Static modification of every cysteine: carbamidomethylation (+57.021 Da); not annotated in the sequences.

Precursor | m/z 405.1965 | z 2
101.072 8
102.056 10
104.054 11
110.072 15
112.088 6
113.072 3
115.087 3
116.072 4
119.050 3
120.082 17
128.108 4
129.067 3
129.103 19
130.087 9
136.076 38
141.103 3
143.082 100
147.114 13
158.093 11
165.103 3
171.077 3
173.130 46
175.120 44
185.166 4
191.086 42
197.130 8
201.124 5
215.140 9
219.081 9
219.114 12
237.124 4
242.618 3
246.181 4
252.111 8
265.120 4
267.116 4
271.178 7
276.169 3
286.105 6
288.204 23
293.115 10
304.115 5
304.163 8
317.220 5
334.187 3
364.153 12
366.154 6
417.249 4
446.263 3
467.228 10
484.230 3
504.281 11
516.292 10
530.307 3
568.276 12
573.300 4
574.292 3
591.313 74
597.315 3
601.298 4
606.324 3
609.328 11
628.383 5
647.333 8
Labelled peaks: 175.120 -> y1, 288.204 -> y2, 417.249 -> y3, 504.281 -> y4, 591.313 -> y5, 219.081 -> b2, 158.093 -> y1-NH3, 271.178 -> y2-NH3, 573.300 -> y5-H2O, 574.292 -> y5-NH3, 191.086 -> a2, 286.105 -> SSE-H2O internal, 304.115 -> SSE internal, 102.056 -> imm E, 104.054 -> imm M, 112.088 -> imm R-NH3
Best hit: SMSSELR
Reliability: almost certain
Formula: C31H56N10O13S
Calculated monoisotopic mass: 808.3749 Da
Mass error: +4.4 ppm
Explained intensity: 36%
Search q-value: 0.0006
Protein's organism: Candida albicans

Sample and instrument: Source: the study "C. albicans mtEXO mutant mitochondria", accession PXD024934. Sample organism: Candida albicans. The sample: material: isolated mitochondria; extract: FASP trypsin digest. The protein sample was treated with trypsin for digestion. Acquisition details: instrument LTQ Orbitrap Elite, fragmentation HCD.